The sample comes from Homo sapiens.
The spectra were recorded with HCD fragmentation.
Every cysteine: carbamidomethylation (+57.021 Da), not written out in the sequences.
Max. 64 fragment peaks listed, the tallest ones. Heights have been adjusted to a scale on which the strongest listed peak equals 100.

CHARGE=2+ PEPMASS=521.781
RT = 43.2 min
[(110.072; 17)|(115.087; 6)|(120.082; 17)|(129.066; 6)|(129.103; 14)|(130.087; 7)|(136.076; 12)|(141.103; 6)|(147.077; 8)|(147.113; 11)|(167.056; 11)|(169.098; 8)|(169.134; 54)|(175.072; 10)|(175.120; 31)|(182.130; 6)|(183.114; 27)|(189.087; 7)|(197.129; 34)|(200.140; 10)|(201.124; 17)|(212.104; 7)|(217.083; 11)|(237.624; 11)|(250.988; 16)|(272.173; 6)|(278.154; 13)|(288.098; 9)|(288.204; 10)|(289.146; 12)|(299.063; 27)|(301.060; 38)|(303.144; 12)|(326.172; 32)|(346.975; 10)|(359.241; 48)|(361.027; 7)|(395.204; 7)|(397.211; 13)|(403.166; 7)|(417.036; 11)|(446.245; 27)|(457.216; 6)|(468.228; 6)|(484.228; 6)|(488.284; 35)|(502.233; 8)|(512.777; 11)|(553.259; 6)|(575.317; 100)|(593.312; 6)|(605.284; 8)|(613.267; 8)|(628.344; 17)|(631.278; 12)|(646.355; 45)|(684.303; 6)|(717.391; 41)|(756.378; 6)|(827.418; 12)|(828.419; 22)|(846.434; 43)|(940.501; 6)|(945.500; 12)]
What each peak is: 175.120 = y1+ +R, 288.204 = y2+ +L, 359.241 = y3+ +A, 488.284 = y4+ +E, 575.317 = y5+ +S, 646.355 = y6+ +A, 717.391 = y7+ +A, 846.434 = y8+ +E, 945.500 = y9+ +V, 197.129 = b2+ +PV, 326.172 = b3+ +E, 397.211 = b4+ +A, 628.344 = y6-H2O+, 828.419 = y8-H2O+, 169.134 = a2+, 512.777 = prec-H2O++, 189.087 = int SE-CO, 217.083 = int SE
Match: PVEAASEALR, 0.99
Mods: none | Formula: C44H75N13O16 | Matched intensity: 53% | Bonds covered: 9 of 9 | From protein: Protocadherin-12 (PCDH12, Q9NPG4) | Protein's organism: Homo sapiens | Precursor neutral mass: 1041.547 Da